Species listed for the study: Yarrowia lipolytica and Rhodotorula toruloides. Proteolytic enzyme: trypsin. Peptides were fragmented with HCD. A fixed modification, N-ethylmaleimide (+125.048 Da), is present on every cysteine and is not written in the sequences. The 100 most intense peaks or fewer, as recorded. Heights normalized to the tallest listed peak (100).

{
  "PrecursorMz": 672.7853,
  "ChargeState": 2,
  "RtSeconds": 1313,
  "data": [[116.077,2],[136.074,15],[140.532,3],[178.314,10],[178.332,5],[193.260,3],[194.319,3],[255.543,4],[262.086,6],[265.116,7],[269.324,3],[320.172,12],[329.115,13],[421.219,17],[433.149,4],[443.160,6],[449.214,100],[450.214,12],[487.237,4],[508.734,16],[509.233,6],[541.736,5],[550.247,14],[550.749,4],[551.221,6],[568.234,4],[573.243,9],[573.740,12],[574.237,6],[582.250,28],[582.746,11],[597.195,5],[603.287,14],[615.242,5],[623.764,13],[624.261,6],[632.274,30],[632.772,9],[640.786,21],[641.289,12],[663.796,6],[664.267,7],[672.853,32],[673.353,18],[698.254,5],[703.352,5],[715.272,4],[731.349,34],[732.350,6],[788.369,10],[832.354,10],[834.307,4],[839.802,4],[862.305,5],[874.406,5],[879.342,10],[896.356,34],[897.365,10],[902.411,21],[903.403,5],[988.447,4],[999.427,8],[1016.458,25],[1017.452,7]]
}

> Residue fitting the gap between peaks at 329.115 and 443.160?
Observed difference: 114.045. Matching residue: asparagine (N). Residue mass: 114.043.

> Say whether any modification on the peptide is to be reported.
Yes. On the peptide: oxidation on M10.

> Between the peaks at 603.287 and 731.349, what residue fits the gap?
They sit 128.062 apart, and that matches glutamine (Q) (residue mass 128.059).

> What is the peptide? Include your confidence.
RYEPGQGNNM[Oxidation]Y
Confidence: confident

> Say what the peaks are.
449.214 → b3
896.356 → y8
731.349 → b6
582.250 → b10^2
1016.458 → b9
640.786 → precursor-CH4SO^2
902.411 → b8
421.219 → a3
508.734 → b9^2
136.074 → Y immonium
603.287 → b5
329.115 → y2
320.172 → b2
573.740 → b10-NH3^2
450.214 → b3 iso1
641.289 → precursor-CH4SO^2 iso1
832.354 → y8-CH4SO
897.365 → y8 iso1
788.369 → b7
573.243 → b10-H2O^2
999.427 → b9-NH3
265.116 → y2-CH4SO
664.267 → precursor-NH3^2
732.350 → b6 iso1
262.086 → internal-NM[Oxidation]
443.160 → y3
574.237 → b10-NH3^2 iso1
509.233 → b9^2 iso1
703.352 → a6
597.195 → y5-NH3
433.149 → internal-GNNM[Oxidation]

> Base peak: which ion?
Peak m/z 449.214 -> b3: the first 3 residues (RYE), charge 1+.

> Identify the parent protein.
Malic enzyme (AAT19DRAFT_12761, A0A2T0ACK8, Rhodotorula toruloides), residues 452 to 462 (other genes whose proteins hold it: 3).

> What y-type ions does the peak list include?
y2, y3 and y8.